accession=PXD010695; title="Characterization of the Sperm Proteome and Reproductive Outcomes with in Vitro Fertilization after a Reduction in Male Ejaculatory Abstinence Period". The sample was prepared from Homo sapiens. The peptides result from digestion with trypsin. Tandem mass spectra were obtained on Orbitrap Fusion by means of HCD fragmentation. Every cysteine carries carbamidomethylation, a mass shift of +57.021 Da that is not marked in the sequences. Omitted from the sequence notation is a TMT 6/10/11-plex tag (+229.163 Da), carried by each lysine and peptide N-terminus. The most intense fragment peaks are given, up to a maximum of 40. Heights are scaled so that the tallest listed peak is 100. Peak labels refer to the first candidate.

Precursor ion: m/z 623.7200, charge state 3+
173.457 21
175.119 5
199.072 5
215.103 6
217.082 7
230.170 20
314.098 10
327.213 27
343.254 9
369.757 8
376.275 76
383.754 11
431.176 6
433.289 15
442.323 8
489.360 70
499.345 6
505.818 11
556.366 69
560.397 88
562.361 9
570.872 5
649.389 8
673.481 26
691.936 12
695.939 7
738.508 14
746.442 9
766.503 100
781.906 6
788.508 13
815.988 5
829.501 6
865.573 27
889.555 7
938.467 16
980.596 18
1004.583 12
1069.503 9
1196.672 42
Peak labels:
- 766.503: b6
- 560.397: y3
- 376.275: y1
- 489.360: y2
- 556.366: b4
- 1196.672: b10
- 865.573: b7
- 673.481: y4
- 230.170: intact tag
- 980.596: b8
- 738.508: a6
- 788.508: y5
- 1004.583: y7
- 343.254: b1
- 442.323: b2
- 889.555: y6
- 217.082: internal-DT
- 215.103: internal-VD
- 431.176: internal-VDTD
- 499.345: b3
- 199.072: internal-DT-H2O
What it could be: {"LVGGPLVDTDIALK": 0.99}
Chemical formula: C80[13C]8H151N17[15N]2O24; Monoisotopic mass: 1868.1388 Da; Share of listed intensity explained: 76%; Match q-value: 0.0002; Source protein: Cilia- and flagella-associated protein 69 (CFAP69, A5D8W1); Taxon: Homo sapiens; Observed mass: 1868.138 Da; Residues whose order the peaks leave open: P5-L6